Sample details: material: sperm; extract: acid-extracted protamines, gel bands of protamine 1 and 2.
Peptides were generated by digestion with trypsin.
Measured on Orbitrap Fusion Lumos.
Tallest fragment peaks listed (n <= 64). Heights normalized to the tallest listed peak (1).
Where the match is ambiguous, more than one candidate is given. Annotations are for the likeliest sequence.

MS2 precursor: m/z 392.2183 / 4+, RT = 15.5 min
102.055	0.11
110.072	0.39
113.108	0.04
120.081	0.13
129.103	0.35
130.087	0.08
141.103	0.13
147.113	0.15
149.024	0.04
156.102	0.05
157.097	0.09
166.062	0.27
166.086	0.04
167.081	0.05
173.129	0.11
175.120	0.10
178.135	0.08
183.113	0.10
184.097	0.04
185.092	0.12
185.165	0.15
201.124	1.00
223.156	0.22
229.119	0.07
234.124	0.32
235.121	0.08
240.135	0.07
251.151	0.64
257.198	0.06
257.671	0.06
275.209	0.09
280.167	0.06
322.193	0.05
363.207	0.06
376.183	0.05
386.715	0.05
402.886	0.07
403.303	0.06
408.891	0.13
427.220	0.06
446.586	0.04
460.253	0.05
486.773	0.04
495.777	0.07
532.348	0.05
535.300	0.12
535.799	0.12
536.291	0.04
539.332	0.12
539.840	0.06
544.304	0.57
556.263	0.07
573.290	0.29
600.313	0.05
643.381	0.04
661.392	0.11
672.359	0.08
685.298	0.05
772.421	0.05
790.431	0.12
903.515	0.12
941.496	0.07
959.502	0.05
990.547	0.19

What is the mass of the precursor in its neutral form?
It is 1564.844 Da, since (m/z − 1.00728) × 4 gives that value.

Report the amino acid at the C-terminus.
Lysine (K).

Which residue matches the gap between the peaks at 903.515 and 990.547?
They sit 87.032 apart, and that matches serine (S) (residue mass 87.032).

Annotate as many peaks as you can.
{"102.055": "imm(E)", "110.072": "imm(H)", "129.103": "y1-H2O", "130.087": "y1-NH3", "147.113": "y1", "157.097": "int. PS-CO", "167.081": "int. PS-H2O", "185.092": "int. PS", "201.124": "a2", "223.156": "int. LH-CO", "229.119": "b2", "235.121": "int. HP", "240.135": "b4^2+", "251.151": "int. LH", "257.198": "y2-H2O", "257.671": "y4-H2O^2+", "275.209": "y2", "322.193": "y5-H2O^2+", "363.207": "y9^3+", "386.715": "y6-H2O^2+", "403.303": "y3", "408.891": "y10^3+", "427.220": "int. PSLE", "446.586": "y11^3+", "486.773": "y8-H2O^2+", "495.777": "y8^2+", "532.348": "y4", "535.300": "y9-H2O^2+", "535.799": "y9-H2O^2+ isotope", "544.304": "y9^2+", "556.263": "int. PSLEE", "643.381": "y5-H2O", "661.392": "y5", "772.421": "y6-H2O", "790.431": "y6", "903.515": "y7", "990.547": "y8"}

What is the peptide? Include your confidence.
DLLHPSLEEEKKK
Confidence: 99%

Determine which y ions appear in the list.
y1, y2, y3, y4, y5, y6, y7, y8, y9, y10 and y11.

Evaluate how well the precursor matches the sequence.
Theoretical m/z 392.2188; mass error -1.3 ppm.

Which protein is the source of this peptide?
Ribosomal protein eS27-like (RPS27L, Q71UM5), residues 6 to 18.